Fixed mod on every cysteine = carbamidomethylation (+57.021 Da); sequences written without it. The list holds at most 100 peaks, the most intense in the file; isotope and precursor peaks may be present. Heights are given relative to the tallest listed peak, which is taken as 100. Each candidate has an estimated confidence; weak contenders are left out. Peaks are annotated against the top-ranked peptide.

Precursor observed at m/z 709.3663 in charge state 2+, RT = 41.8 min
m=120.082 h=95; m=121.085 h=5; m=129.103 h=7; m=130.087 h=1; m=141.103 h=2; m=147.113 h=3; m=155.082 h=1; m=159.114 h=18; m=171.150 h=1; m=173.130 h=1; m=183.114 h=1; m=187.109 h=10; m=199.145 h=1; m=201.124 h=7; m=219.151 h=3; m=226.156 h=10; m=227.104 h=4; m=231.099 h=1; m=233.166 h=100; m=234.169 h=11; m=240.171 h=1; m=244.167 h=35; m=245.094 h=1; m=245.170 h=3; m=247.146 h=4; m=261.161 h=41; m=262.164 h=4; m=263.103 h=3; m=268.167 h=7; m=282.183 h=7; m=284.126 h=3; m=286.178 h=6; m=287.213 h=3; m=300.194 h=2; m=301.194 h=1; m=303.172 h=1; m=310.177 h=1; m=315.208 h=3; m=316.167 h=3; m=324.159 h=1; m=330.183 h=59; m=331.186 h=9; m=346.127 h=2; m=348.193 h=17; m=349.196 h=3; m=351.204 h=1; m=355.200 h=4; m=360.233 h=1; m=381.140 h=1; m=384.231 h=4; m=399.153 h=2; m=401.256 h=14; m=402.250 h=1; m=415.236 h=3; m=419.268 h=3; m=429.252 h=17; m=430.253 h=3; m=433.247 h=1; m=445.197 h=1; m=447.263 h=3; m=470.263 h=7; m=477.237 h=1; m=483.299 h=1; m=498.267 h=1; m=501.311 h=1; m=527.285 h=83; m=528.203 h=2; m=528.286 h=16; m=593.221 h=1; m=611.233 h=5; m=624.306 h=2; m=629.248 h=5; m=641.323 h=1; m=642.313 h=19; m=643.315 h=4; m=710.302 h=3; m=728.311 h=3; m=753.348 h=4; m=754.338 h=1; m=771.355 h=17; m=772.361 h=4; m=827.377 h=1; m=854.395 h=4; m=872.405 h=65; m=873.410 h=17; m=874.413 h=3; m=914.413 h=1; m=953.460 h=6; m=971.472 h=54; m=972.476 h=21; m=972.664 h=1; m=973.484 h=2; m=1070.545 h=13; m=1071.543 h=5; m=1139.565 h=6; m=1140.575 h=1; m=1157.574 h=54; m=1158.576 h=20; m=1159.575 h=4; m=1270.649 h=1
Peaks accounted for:
147.113	y1
244.167	y2
470.263	y4
527.285	y5
642.313	y6
771.355	y7
872.405	y8
971.472	y9
1070.545	y10
1157.574	y11
1270.649	y12
261.161	b2
348.193	b3
447.263	b4
129.103	y1-H2O
130.087	y1-NH3
226.156	y2-H2O
355.200	y3-H2O
624.306	y6-H2O
753.348	y7-H2O
854.395	y8-H2O
953.460	y9-H2O
477.237	y9-H2O++
1139.565	y11-H2O
330.183	b3-H2O
429.252	b4-H2O
233.166	a2
419.268	a4
155.082	internal GP
159.114	internal SV-CO
171.150	internal VV-CO
173.130	internal LS-CO
183.114	internal LS-H2O
187.109	internal SV
199.145	internal VV
201.124	internal LS
227.104	internal PE
231.099	internal TE
268.167	internal SVV-H2O
282.183	internal LSV-H2O
284.126	internal GPE
286.178	internal SVV
300.194	internal LSV
324.159	internal PEP
346.127	internal TED
399.153	internal EDGP
445.197	internal VTED
120.082	imm. F
121.085	imm. F M+1
234.169	a2 M+1
245.170	y2 M+1
262.164	b2 M+1
331.186	b3-H2O M+1
349.196	b3 M+1
430.253	b4-H2O M+1
528.286	y5 M+1
643.315	y6 M+1
772.361	y7 M+1
873.410	y8 M+1
874.413	y8 M+2
972.476	y9 M+1
973.484	y9 M+2
1071.543	y10 M+1
1140.575	y11-H2O M+1
1158.576	y11 M+1
1159.575	y11 M+2
Candidates:
  FLSVVTEDGPEPK (99%)
Mods: none
Molecular formula: C64H100N14O22
Calculated monoisotopic mass: 1416.7137 Da
Mass error: +3.1 ppm
Matched intensity: 92%
Backbone bonds with an ion: 11 of 12
Protein's organism: Homo sapiens
Observed mass: 1416.718 Da
Stretches of unproven order: P10-E11

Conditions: Origin (species): Homo sapiens. The experiment used HCD for fragmentation.